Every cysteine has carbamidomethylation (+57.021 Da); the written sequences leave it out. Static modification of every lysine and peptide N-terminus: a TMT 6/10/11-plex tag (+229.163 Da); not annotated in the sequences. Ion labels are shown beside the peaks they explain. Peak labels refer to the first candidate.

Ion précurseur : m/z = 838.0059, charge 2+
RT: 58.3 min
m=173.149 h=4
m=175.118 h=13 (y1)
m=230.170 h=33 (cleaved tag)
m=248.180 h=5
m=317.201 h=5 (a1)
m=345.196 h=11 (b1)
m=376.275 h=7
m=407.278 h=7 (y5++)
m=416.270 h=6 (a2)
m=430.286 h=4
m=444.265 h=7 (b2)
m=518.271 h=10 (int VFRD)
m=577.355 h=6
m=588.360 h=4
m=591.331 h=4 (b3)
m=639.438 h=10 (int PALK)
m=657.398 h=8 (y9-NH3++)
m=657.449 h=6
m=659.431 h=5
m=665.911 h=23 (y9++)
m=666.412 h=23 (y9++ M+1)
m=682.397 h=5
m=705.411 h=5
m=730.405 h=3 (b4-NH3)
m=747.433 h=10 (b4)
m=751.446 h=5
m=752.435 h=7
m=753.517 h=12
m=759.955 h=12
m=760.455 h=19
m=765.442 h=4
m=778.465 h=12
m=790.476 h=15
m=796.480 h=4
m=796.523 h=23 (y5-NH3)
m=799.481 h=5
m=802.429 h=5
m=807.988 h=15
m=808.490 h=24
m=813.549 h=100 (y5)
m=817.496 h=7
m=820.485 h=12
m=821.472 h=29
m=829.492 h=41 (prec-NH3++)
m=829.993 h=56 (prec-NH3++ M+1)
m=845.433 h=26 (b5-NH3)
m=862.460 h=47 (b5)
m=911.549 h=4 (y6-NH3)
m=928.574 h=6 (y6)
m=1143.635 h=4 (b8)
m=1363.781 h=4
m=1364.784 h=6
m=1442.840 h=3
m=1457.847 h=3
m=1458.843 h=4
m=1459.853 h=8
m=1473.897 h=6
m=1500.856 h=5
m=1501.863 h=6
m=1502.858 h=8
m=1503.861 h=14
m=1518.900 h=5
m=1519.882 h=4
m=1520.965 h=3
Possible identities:
#1 DVFRDPALKR (99%)
Mods: only the fixed ones | Molecular formula: C70[13C]8H129N19[15N]2O19 | Calculated monoisotopic mass: 1673.9983 Da | Mass error: -0.6 ppm | Intensity explained: 60% | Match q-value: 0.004 | Species: Homo sapiens

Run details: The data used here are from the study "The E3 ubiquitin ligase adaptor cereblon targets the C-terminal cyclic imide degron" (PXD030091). The study covers Homo sapiens and Bos taurus. Sample details: strain: MM.1S; material: cells. Peptides were produced with trypsin as the protease. The measurements used Orbitrap Fusion Lumos as the mass spectrometer and HCD for fragmentation.